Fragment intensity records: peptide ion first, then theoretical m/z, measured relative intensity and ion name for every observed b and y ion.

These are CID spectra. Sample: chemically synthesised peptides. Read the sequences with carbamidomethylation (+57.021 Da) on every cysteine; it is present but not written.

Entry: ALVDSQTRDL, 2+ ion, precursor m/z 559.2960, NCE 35
185.128 26 b2
247.129 26 y2
284.197 19 b3
399.224 19 b4
403.230 23 y3
417.701 2 y7(2+)
436.235 13 b8(2+)
467.235 77 y8(2+)
486.256 13 b5
493.749 92 b9(2+)
504.278 38 y4
523.777 13 y9(2+)
614.314 21 b6
632.336 17 y5
715.362 13 b7
719.368 36 y6
834.395 100 y7
871.463 72 b8
933.464 70 y8
986.490 15 b9

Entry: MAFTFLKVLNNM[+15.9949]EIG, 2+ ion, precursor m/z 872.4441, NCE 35
350.153 2 b3
451.201 2 b4
465.201 4 y4
579.244 5 y5
583.326 3 b10(2+)
598.269 5 b5
647.347 2 y11(2+)
693.287 39 y6
697.871 3 y12(2+)
711.353 15 b6
713.865 7 b12(2+)
771.405 6 y13(2+)
778.386 100 b13(2+)
806.371 12 y7
806.924 9 y14(2+)
834.928 88 b14(2+)
839.448 12 b7
905.440 6 y8
938.517 20 b8
1033.535 9 y9
1051.601 70 b9
1146.619 6 y10
1165.644 16 b10
1279.687 4 b11
1293.687 2 y11
1426.722 4 b12
1541.803 1 y13
1555.765 3 b13

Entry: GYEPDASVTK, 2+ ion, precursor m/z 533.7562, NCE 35
221.092 27 b2
248.160 2 y2
347.229 1 y3
350.135 24 b3
359.193 2 y7(2+)
423.714 12 y8(2+)
434.261 4 y4
505.298 1 y5
620.325 1 y6
633.251 2 b6
717.378 100 y7
819.352 2 b8
846.420 18 y8

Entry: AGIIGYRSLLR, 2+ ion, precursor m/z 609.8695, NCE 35
175.119 10 y1
242.150 22 b3
288.203 8 y2
355.234 65 b4
366.214 3 b7(2+)
401.287 8 y3
404.245 3 y6(2+)
409.730 3 b8(2+)
412.255 5 b5
432.756 11 y7(2+)
466.272 6 b9(2+)
488.319 40 y4
489.298 21 y8(2+)
522.814 6 b10(2+)
545.840 11 y9(2+)
574.351 27 y10(2+)
575.319 8 b6
644.420 3 y5
731.420 17 b7
807.484 5 y6
818.452 6 b8
864.505 8 y7
931.536 22 b9
977.589 5 y8
1044.620 100 b10

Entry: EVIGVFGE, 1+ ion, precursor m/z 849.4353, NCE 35
342.202 2 b3
352.150 23 y3
399.224 17 b4
451.219 8 y4
498.292 88 b5
508.240 33 y5
621.324 100 y6
645.361 90 b6
702.382 43 b7
720.393 1 y7

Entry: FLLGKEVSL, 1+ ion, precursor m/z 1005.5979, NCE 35
374.244 4 b3
431.265 3 b4
559.360 12 b5
575.340 3 y5
632.361 13 y6
688.403 31 b6
745.445 13 y7
787.471 100 b7
858.529 3 y8
874.503 75 b8

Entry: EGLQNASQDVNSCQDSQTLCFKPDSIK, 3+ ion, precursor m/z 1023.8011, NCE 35
347.229 3 y3
497.755 5 y8(2+)
542.257 1 b5
554.297 2 y9(2+)
559.309 8 y5
604.821 4 y10(2+)
613.294 3 b6
687.404 4 y6
700.326 1 b7
712.366 9 y12(2+)
769.880 2 y13(2+)
828.385 1 b8
833.909 2 y14(2+)
834.472 4 y7
913.924 8 y15(2+)
943.412 3 b9
957.440 16 y16(2+)
994.503 7 y8
1014.462 28 y17(2+)
1042.480 2 b10
1063.996 20 y18(2+)
1121.509 40 y19(2+)
1156.523 1 b11
1185.539 21 y20(2+)
1208.634 2 y10
1229.055 100 y21(2+)
1256.047 5 b22(2+)
1264.573 38 y22(2+)
1304.574 1 b23(2+)
1321.595 56 y23(2+)
1362.087 1 b24(2+)
1385.624 5 y24(2+)
1423.725 3 y12
1462.145 1 b26(2+)
1646.671 1 b15

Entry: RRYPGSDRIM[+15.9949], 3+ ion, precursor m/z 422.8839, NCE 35
359.193 26 b6(2+)
396.189 26 y7(2+)
416.707 100 b7(2+)

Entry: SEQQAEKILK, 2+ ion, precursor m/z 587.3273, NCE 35
217.082 26 b2
260.197 29 y2
345.140 16 b3
373.281 26 y3
401.190 6 b7(2+)
415.261 16 y7(2+)
457.733 13 b8(2+)
473.199 42 b4
479.290 90 y8(2+)
501.376 77 y4
514.275 35 b9(2+)
543.811 32 y9(2+)
544.236 42 b5
630.419 35 y5
673.279 39 b6
701.456 81 y6
801.374 23 b7
829.514 55 y7
914.458 87 b8
957.573 26 y8
1027.542 100 b9

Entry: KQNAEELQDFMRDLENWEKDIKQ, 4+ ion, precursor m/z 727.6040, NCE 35
275.171 1 y2
388.255 10 y3
503.282 1 y4
530.775 4 y8(2+)
617.973 5 y14(3+)
631.377 5 y5
651.838 1 y10(2+)
699.002 1 y16(3+)
700.326 4 b6
736.697 3 y17(3+)
760.420 4 y6
779.711 3 y18(3+)
787.402 1 y12(2+)
803.370 7 b13(2+)
813.410 1 b7
822.725 3 y19(3+)
840.720 100 b20(3+)
846.404 4 y20(3+)
852.922 3 y13(2+)
859.912 4 b14(2+)
884.418 15 y21(3+)
924.433 15 b15(2+)
926.457 3 y14(2+)
927.105 21 y22(3+)
946.499 1 y7
981.455 14 b16(2+)
983.970 4 y15(2+)
1047.999 3 y16(2+)
1056.496 4 b9
1060.542 1 y8
1074.494 7 b17(2+)
1104.541 1 y17(2+)
1139.016 10 b18(2+)
1189.585 3 y9
1203.564 1 b10
1260.577 1 b20(2+)
1317.119 5 b21(2+)

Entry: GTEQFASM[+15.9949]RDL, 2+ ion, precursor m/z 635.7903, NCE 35
247.129 4 y2
288.119 5 b3
403.230 25 y3
416.178 9 b4
428.205 9 y7(2+)
492.234 7 y8(2+)
512.729 14 b9(2+)
550.265 22 y4
556.756 25 y9(2+)
563.246 30 b5
570.243 100 b10(2+)
607.280 7 y10(2+)
708.334 72 y6
721.315 5 b7
855.403 49 y7
868.351 9 b8
983.461 16 y8
1024.452 13 b9
1112.504 3 y9
1139.479 1 b10

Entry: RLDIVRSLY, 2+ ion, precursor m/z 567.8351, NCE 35
182.081 8 y1
269.653 7 y4(2+)
270.192 7 b2
295.165 3 y2
299.190 1 b5(2+)
377.240 30 b6(2+)
385.219 83 b3
420.756 21 b7(2+)
477.298 24 b8(2+)
498.303 12 b4
538.298 10 y4
597.372 15 b5
637.367 8 y5
750.451 100 y6
865.478 17 y7
953.589 3 b8
978.562 14 y8

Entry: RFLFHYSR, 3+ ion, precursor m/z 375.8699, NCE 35
175.119 9 y1
262.151 18 y2
281.640 35 y4(2+)
282.668 2 b4(2+)
304.177 3 b2
351.198 35 b5(2+)
355.174 4 y5(2+)
417.261 22 b3
425.214 100 y3
432.729 4 b6(2+)
476.245 1 b7(2+)
485.251 3 y7(2+)
562.273 17 y4
564.329 70 b4
701.388 5 b5
709.342 2 y5